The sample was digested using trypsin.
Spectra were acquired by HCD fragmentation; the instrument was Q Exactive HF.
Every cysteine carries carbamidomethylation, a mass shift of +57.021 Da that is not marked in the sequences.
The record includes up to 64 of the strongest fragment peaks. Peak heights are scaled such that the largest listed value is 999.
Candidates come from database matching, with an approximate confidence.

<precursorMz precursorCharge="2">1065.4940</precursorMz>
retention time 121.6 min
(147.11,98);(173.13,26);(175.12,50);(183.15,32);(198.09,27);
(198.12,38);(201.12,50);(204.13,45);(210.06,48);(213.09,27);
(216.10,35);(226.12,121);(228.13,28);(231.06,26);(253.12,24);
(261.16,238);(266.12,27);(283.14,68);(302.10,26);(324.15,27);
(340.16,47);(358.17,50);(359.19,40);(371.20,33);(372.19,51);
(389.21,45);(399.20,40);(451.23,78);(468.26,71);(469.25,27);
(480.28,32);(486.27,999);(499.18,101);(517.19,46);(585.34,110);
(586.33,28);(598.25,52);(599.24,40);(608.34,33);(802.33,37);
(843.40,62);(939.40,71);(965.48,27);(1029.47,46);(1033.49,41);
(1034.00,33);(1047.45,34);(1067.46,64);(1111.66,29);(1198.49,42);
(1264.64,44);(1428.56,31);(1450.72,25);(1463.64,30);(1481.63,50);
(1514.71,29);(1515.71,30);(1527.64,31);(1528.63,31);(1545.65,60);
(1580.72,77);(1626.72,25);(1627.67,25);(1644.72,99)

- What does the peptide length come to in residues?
  19 amino acid residues.

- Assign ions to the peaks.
  y1 (147.11), internal-TV-28 (173.13), internal-NT-18 (198.09), internal-PQ-28 (198.12), internal-TV (201.12), y2 (204.13), internal-NT (216.10), internal-PQ (226.12), b2 (231.06), y3 (261.16), internal-HQ (266.12), internal-PQG (283.14), b3 (302.10), internal-WH (324.15), internal-PQGG (340.16), y4-18 (371.20), y4-17 (372.19), y4 (389.21), y5-17 (469.25), y5 (486.27), b5-18 (499.18), b5 (517.19), y6 (585.34), b6-18 (598.25), b6-17 (599.24), b7 (802.33), b8 (939.40), precursor-64(2+) (1033.49), b9 (1067.46), b10 (1198.49), y12-64 (1264.64), b12-18 (1428.56), y13-64 (1450.72), y13 (1514.71), y13 isotope (1515.71), b13-18 (1527.64), b13-17 (1528.63), b13 (1545.65), b14-64 (1580.72), b14-18 (1626.72), b14-17 (1627.67), b14 (1644.72)

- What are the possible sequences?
  DDANTVWHQMM[+15.9949]TVVPQGGK
How sure: 90%
Also possible: DDANTVWHQM[+15.9949]MTVVPQGGK (10%)